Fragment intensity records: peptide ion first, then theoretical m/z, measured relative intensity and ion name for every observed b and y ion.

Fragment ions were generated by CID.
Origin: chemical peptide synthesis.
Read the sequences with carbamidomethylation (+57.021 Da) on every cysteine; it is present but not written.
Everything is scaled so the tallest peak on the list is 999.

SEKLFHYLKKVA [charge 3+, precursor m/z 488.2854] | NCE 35
159.113	10	y3++
173.092	10	b3++
189.123	140	y2+
217.082	120	b2+
223.160	10	y4++
229.634	10	b4++
279.702	20	y5++
317.218	90	y3+
345.177	30	b3+
361.234	200	y6++
371.698	250	b6++
429.763	150	y7++
445.313	170	y4+
453.229	480	b7++
458.261	509	b4+
503.298	140	y8++
509.771	30	b8++
558.397	180	y5+
559.840	370	y9++
573.819	100	b9++
605.329	60	b5+
623.887	999	y10++
637.866	280	b10++
687.401	210	b11++
688.408	120	y11++
721.461	180	y6+
742.388	190	b6+
1018.536	20	b8+

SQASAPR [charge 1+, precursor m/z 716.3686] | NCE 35
216.098	257	b2+
272.172	999	y2+
287.135	485	b3+
343.209	428	y3+
374.167	200	b4+
430.241	628	y4+
445.204	514	b5+
501.278	657	y5+
542.257	57	b6+
629.337	171	y6+

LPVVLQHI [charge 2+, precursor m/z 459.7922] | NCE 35
211.144	100	b2+
269.161	50	y2+
310.213	80	b3+
354.724	30	y6++
394.245	220	b7++
397.219	40	y3+
403.250	999	y7++
409.281	90	b4+
510.303	190	y4+
522.365	40	b5+
609.372	250	y5+
650.424	40	b6+
708.440	260	y6+
787.482	30	b7+
805.493	70	y7+

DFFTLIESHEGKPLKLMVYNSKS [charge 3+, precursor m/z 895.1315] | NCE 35
263.103	40	b2+
321.177	30	y3+
410.171	70	b3+
414.700	20	y7++
435.220	60	y4+
471.242	10	y8++
511.219	120	b4+
535.289	30	y9++
545.764	20	b9++
591.831	20	y10++
598.283	130	y5+
610.285	20	b10++
624.303	120	b5+
638.796	20	b11++
640.358	220	y11++
697.352	120	y6+
702.843	40	b12++
704.405	70	y12++
732.916	100	y13++
737.387	90	b6+
751.370	70	b13++
797.437	170	y14++
807.912	669	b14++
828.392	290	y7+
865.967	140	y15++
866.429	300	b7+
871.959	150	b15++
909.483	330	y16++
928.501	160	b16++
941.476	210	y8+
953.461	100	b8+
974.004	639	y17++
994.021	130	b17++
1030.546	999	y18++
1043.556	390	b18++
1069.571	130	y9+
1087.088	539	y19++
1090.520	70	b9+
1125.087	120	b19++
1137.612	629	y20++
1182.655	460	y10+
1211.146	100	y21++
1219.563	150	b10+
1225.625	589	b21++
1276.584	70	b11+
1279.708	210	y11+
1284.680	10	y22++
1289.672	40	b22++
1404.679	150	b12+
1407.803	30	y12+
1464.824	40	y13+

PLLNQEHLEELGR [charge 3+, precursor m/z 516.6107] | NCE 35
175.119	20	y1+
211.144	120	b2+
232.140	20	y2+
324.228	30	b3+
345.224	70	y3+
358.701	20	y6++
416.719	180	b7++
427.230	90	y7++
438.271	20	b4+
473.261	50	b8++
474.267	120	y4+
491.751	40	y8++
537.783	60	b9++
555.781	40	y9++
566.330	20	b5+
602.304	30	b10++
603.310	240	y5+
612.802	380	y10++
669.344	999	y11++
687.357	10	b12++
695.372	110	b6+
716.394	140	y6+
725.886	490	y12++
832.431	40	b7+
853.453	50	y7+
982.495	30	y8+

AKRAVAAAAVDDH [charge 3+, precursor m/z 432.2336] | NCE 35
156.077	85	y1+
214.142	42	b4++
243.103	32	y4++
263.677	53	b5++
271.104	276	y2+
278.622	53	y5++
299.195	244	b6++
314.140	149	y6++
334.714	574	b7++
349.659	106	y7++
356.240	361	b3+
370.232	999	b8++
385.177	64	y8++
386.131	361	y3+
405.751	914	b9++
427.278	21	b4+
455.285	213	b10++
485.199	723	y4+
512.799	425	b11++
526.346	181	b5+
548.281	128	y11++
556.236	755	y5+
570.312	255	b12++
597.383	234	b6+
612.328	42	y12++
627.273	330	y6+
668.420	234	b7+
698.310	85	y7+
739.457	128	b8+
769.348	21	y8+
810.494	42	b9+

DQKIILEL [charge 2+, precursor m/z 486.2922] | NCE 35
243.140	629	b4++
244.093	260	b2+
261.145	190	y2+
356.224	120	b6++
372.188	100	b3+
374.229	390	y3+
420.745	999	b7++
428.779	60	y7++
598.356	689	b5+
600.397	150	y5+
711.440	749	b6+
728.492	460	y6+
840.483	899	b7+

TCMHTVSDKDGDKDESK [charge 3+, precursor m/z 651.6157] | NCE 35
234.145	240	y2+
262.086	150	b2+
303.658	10	y5++
363.187	90	y3+
389.682	110	y7++
393.126	30	b3+
447.196	200	y8++
478.214	80	y4+
511.243	260	y9++
530.185	80	b4+
530.731	70	b9++
568.757	30	y10++
588.245	330	b10++
606.309	240	y5+
612.273	230	y11++
616.755	30	b11++
631.233	160	b5+
661.807	60	y12++
674.269	190	b12++
712.331	320	y13++
721.336	30	y6+
730.301	120	b6+
738.316	70	b13++
778.358	320	y7+
780.860	460	y14++
795.830	280	b14++
817.333	60	b7+
846.381	799	y15++
860.351	999	b15++
893.385	270	y8+
903.867	180	b16++
926.396	40	y16++
932.360	330	b8+
1021.480	30	y9+
1060.455	80	b9+
1175.482	40	b10+
1223.539	10	y11+

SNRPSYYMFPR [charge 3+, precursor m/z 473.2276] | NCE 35
136.589	10	y2++
175.119	30	y1+
202.082	10	b2+
210.124	40	y3++
272.172	190	y2+
275.644	160	y4++
353.169	110	b6++
357.176	380	y5++
358.183	50	b3+
419.240	849	y3+
434.701	879	b7++
438.707	60	y6++
455.236	100	b4+
482.223	20	y7++
500.221	999	b8++
530.750	50	y8++
542.268	50	b5+
550.281	789	y4+
573.755	130	b9++
608.800	140	y9++
622.282	20	b10++
665.822	20	y10++
705.331	270	b6+
713.344	190	y5+
868.395	130	b7+
999.435	30	b8+

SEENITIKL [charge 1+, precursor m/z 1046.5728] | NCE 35
346.124	97	b3+
373.281	146	y3+
460.167	341	b4+
474.329	512	y4+
573.251	804	b5+
587.413	122	y5+
674.299	560	b6+
701.456	341	y6+
787.383	999	b7+
830.498	439	y7+
915.478	195	b8+

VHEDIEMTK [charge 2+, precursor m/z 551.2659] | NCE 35
237.135	410	b2+
248.160	40	y2+
366.177	110	b3+
379.201	80	y3+
478.213	30	b8++
481.204	70	b4+
501.732	799	y8++
508.244	60	y4+
594.288	40	b5+
621.328	110	y5+
723.331	110	b6+
736.355	200	y6+
854.371	70	b7+
865.397	999	y7+
955.419	60	b8+
1002.456	20	y8+

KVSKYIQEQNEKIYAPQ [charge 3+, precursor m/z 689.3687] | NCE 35
244.129	130	y2+
315.166	20	y3+
674.331	20	y11++
719.409	30	y6+
738.396	10	b12++
794.938	40	b13++
847.504	20	b7+
848.451	20	y7+
876.470	160	b14++
911.989	999	b15++
919.968	40	y15++
960.515	40	b16++
962.494	20	y8+
969.502	80	y16++
976.546	10	b8+

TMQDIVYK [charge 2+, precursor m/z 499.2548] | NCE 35
147.113	20	y1+
233.095	200	b2+
310.176	210	y2+
361.154	40	b3+
383.211	70	y6++
409.245	100	y3+
448.731	110	y7++
476.181	70	b4+
522.329	50	y4+
589.265	50	b5+
637.356	200	y5+
688.333	100	b6+
765.414	999	y6+
851.397	50	b7+
896.455	20	y7+